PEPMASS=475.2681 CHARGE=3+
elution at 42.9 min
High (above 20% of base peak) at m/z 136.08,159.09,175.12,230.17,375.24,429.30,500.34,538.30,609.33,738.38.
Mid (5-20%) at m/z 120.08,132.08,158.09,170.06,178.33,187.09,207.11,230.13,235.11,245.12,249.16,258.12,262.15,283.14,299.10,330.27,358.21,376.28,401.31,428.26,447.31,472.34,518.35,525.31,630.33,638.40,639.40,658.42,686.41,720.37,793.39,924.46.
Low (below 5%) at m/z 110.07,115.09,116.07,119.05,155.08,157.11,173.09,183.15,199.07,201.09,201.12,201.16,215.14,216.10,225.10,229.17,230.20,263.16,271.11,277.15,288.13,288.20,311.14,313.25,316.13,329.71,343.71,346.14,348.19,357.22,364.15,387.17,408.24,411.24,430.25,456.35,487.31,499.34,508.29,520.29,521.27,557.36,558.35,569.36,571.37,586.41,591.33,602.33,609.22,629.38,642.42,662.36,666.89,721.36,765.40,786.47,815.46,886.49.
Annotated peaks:
y1 +R	175.12
y2 +S	262.15
y3 +L	375.24
y4 +Y	538.30
y5 +A	609.33
y6 +E	738.38
y7 +W	924.46
b2 +K[TMT6plex]A	429.30
b3 +A	500.34
b4 +W	686.41
b4^2	343.71
b5 +E	815.46
b5^2	408.24
b6 +A	886.49
y1-18	157.11
y1-17	158.09
y2-17	245.12
y3-18	357.22
y3-17	358.21
y4-18	520.29
y4-17	521.27
y5-18	591.33
y6-18	720.37
a1	330.27
a2	401.31
a3	472.34
a4	658.42
internal EA-28	173.09
internal EA	201.09
internal LS	201.12
internal AY-28	207.11
internal AW-28	230.13
internal AY	235.11
internal YL-28	249.16
internal AW	258.12
internal YL	277.15
internal WE-28	288.13
internal WE	316.13
internal EAY-18	346.14
internal AYL	348.19
internal EAY	364.15
internal AWE	387.17
immonium Y	136.08
immonium W	159.09
intact tag	230.17
Suggested sequence: K[TMT6plex]AAWEAYLSR
Assignment confidence: strong
Mods: a TMT 6/10/11-plex tag on K1
Chemical formula: C63[13C]4H103N16[15N]O17
Precursor error: +0.2 ppm
Matched intensity: 72%
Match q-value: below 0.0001
From protein: Uridine 5'-monophosphate synthase (UMPS, P11172)
Position in protein: 468-477
Protein's organism: Homo sapiens
Residues the ladder does not order: K1-A2

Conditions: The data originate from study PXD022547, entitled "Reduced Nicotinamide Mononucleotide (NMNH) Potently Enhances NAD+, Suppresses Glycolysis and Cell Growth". In terms of species, the sample is from Homo sapiens. The proteins had been digested by trypsin. The instrument in this experiment was Orbitrap Fusion Lumos; ions were fragmented by HCD.